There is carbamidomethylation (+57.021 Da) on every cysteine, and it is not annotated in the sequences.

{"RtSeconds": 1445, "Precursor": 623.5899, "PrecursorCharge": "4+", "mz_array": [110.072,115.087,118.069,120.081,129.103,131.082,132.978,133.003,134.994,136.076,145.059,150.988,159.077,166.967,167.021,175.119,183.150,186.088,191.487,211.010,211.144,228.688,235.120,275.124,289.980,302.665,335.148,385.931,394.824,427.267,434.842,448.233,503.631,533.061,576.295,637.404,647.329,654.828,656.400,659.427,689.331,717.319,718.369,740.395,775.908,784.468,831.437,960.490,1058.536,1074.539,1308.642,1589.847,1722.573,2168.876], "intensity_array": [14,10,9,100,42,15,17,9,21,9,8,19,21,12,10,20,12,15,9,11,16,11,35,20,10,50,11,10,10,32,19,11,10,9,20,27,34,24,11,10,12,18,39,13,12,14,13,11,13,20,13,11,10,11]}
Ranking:
  GQKIPLFSAAGLPHNEIAAQICR (secure)
Formula: C110H179N33O31S
Calculated mass: 2490.3165 Da
Precursor error: +5.6 ppm
Share of listed intensity explained: 53%
Bonds covered: 14 of 22
Stretches of unproven order: G1-Q2, K3-I4, P5-L6, S8-L12, P13-H14
Labelled peaks: 175.119 y1+, 335.148 y2+, 448.233 y3+, 576.295 y4+, 647.329 y5+, 718.369 y6+, 831.437 y7+, 960.490 y8+, 1074.539 y9+, 1308.642 y11+, 654.828 y11++, 186.088 b2+, 427.267 b4+, 637.404 b6+, 784.468 b7+, 131.082 SA-CO internal, 159.077 SA internal, 183.150 IP-CO internal, 211.144 IP internal, 235.120 PH internal, 110.072 imm H, 120.081 imm F

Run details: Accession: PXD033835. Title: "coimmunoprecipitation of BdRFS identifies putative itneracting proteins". The origin of the sample is Brachypodium distachyon. Experimental condition: material: leaf; health: healthy; extract: co-immunoprecipitation eluate, in-gel trypsin digest. The digestion used trypsin. The measurements used Q Exactive HF as the mass spectrometer and HCD for fragmentation.